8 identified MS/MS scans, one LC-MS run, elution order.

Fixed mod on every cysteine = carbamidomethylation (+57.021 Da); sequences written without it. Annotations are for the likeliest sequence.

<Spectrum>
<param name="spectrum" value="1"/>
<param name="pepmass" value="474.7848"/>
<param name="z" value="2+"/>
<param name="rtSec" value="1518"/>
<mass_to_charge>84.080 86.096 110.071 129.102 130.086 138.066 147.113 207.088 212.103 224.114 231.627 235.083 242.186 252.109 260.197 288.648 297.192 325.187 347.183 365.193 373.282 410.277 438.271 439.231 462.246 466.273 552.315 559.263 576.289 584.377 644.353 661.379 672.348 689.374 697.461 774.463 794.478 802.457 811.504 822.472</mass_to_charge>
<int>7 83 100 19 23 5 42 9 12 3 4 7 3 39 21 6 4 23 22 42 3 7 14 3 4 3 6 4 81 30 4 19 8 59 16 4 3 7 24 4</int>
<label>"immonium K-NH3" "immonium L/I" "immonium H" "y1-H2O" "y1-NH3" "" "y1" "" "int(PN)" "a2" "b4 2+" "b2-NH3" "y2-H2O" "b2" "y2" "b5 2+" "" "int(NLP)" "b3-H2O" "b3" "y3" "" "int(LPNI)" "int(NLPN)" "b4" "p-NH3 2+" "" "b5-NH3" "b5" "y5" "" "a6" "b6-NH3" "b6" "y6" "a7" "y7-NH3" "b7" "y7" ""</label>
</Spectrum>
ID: HNLPNIIK
Certainty: almost certain
Other contenders: none
Mods: none
Elemental formula: C43H73N13O11
Calculated mass: 947.5553 Da

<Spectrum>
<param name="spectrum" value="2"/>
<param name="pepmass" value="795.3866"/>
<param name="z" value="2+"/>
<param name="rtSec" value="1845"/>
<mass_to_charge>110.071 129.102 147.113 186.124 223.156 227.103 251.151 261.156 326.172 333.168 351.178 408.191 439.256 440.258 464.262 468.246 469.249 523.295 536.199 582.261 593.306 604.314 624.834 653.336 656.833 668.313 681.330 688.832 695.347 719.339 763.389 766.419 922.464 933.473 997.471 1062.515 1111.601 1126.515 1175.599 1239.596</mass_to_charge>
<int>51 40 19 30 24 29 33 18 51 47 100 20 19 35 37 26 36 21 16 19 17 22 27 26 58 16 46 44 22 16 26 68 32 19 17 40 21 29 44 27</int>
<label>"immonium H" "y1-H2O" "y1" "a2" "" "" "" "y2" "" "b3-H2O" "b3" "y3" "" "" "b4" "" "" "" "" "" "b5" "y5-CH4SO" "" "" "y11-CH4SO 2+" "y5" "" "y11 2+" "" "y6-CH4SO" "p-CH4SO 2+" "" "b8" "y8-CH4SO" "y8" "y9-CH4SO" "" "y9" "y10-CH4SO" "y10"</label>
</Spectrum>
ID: NVHLETLDLM(ox)M(ox)NK
Certainty: almost certain
Other contenders: none
Mods: oxidation on M10 and oxidation on M11
Elemental formula: C66H112N18O23S2
Calculated mass: 1588.7589 Da

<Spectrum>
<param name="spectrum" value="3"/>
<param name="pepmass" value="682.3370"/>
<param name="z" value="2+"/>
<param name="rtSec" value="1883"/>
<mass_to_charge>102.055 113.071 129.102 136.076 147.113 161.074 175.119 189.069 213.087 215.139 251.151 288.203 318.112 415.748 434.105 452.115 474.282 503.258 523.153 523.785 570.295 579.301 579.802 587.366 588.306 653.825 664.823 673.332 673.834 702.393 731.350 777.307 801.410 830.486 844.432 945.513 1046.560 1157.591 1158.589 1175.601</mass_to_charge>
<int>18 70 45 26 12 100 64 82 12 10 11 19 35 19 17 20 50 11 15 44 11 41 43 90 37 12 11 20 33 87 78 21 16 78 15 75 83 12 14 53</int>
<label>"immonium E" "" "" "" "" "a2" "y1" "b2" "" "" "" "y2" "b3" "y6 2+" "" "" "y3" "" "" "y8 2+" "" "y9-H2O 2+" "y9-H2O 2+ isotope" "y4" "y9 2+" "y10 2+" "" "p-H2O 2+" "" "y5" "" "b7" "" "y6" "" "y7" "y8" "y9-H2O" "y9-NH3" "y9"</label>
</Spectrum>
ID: GMETDKDIWIR
Certainty: almost certain
Other contenders: none
Mods: none
Elemental formula: C59H94N16O19S
Calculated mass: 1362.6602 Da

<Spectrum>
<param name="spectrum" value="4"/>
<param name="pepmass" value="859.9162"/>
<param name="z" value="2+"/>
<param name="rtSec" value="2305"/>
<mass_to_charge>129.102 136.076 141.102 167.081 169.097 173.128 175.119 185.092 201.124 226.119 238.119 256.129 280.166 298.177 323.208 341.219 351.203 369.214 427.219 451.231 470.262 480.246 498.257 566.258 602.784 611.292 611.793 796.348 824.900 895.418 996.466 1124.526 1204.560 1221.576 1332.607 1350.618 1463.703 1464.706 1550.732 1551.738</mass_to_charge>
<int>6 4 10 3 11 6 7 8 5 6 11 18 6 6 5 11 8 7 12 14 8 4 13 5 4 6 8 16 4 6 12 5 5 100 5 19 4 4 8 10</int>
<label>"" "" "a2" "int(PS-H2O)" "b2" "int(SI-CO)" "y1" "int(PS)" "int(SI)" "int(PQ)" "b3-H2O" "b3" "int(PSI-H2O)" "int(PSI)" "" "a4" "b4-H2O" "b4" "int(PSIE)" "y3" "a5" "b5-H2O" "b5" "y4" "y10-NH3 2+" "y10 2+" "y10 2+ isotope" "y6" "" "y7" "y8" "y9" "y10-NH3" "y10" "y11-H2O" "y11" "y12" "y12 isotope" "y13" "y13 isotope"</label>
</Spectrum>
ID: APSIEPQTVTEDFER
Certainty: almost certain
Other contenders: none
Mods: none
Elemental formula: C74H115N19O28
Calculated mass: 1717.8159 Da

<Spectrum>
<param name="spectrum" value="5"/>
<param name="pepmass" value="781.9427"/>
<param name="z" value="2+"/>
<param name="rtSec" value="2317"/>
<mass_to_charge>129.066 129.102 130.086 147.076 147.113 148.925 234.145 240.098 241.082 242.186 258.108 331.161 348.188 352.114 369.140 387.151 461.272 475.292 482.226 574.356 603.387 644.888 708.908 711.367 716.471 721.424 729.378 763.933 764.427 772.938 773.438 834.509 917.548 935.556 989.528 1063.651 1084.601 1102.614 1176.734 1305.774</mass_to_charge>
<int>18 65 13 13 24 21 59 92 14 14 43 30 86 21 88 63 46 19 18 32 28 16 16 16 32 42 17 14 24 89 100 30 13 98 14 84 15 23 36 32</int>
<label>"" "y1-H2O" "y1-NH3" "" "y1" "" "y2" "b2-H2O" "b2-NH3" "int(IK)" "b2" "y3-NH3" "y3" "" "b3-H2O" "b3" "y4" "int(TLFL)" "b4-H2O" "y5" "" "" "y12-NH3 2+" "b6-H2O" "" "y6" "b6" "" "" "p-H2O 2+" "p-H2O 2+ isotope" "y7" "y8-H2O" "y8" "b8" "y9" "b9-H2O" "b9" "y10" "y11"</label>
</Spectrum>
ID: EQEIKTLFLINSK
Certainty: almost certain
Other contenders: none
Mods: none
Elemental formula: C71H119N17O22
Calculated mass: 1561.8716 Da

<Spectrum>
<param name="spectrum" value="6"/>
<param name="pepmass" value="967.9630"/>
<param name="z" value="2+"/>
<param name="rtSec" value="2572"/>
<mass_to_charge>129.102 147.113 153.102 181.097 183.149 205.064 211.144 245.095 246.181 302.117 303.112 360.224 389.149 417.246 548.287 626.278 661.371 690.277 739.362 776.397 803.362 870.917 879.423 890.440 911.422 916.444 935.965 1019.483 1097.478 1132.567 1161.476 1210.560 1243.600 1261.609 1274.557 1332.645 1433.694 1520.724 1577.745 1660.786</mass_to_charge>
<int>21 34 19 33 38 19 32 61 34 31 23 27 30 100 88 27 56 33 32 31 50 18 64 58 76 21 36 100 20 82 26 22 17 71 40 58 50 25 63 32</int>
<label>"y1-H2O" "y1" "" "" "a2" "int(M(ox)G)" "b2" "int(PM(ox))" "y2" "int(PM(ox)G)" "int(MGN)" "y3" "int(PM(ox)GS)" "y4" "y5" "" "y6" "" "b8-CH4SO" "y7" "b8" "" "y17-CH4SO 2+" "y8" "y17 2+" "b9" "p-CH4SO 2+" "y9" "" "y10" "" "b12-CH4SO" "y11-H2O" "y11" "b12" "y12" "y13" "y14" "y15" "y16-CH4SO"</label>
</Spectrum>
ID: IPM(ox)GSTAEIENDIMGNVK
Certainty: almost certain
Other contenders: none
Mods: oxidation on M3
Elemental formula: C80H135N21O30S2
Calculated mass: 1933.9125 Da

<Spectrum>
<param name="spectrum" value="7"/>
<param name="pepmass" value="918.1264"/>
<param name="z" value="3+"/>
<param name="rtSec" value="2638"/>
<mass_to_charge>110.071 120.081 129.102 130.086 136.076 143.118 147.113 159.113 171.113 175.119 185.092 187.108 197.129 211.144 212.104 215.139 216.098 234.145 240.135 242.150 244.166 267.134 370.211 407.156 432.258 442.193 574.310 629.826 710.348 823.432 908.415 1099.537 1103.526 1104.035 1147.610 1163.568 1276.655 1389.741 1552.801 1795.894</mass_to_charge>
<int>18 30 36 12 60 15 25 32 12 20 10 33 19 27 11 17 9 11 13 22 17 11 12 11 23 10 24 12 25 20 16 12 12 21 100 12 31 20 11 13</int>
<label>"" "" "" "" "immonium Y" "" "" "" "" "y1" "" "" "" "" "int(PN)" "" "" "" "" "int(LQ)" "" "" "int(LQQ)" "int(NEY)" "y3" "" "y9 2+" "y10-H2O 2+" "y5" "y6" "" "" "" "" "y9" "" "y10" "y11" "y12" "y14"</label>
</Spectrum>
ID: SILQQCNLNEYIEPNLIYDKER
Certainty: highly likely
Other contenders: none
Mods: only the fixed ones
Elemental formula: C120H190N32O40S
Calculated mass: 2751.3538 Da

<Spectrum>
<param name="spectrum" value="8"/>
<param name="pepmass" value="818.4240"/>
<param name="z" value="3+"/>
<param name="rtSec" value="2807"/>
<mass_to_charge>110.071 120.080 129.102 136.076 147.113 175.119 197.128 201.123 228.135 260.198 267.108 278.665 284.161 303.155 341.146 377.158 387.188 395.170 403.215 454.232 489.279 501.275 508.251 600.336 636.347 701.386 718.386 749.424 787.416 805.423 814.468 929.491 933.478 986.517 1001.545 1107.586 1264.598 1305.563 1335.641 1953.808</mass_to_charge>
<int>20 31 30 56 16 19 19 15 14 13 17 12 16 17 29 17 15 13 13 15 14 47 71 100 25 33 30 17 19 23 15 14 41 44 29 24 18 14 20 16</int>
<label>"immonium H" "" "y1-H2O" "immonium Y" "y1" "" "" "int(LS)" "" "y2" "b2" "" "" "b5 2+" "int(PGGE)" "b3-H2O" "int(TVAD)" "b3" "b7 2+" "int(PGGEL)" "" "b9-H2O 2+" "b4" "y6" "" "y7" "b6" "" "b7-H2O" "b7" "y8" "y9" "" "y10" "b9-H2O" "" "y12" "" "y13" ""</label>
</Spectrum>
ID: HEQIPLSLTVADYGDLTPGGELK
Certainty: almost certain
Other contenders: none
Mods: none
Elemental formula: C109H173N27O37
Calculated mass: 2452.2486 Da

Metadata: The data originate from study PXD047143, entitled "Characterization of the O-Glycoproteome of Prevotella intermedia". The specimen is from Prevotella intermedia ATCC 25611 = DSM 20706. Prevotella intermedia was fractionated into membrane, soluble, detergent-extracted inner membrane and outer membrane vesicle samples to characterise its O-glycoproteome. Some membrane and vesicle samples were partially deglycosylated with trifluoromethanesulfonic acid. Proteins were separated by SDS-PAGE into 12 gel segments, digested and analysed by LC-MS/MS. Proteins were subjected to digestion with trypsin. Analysis was carried out on Orbitrap Fusion Lumos.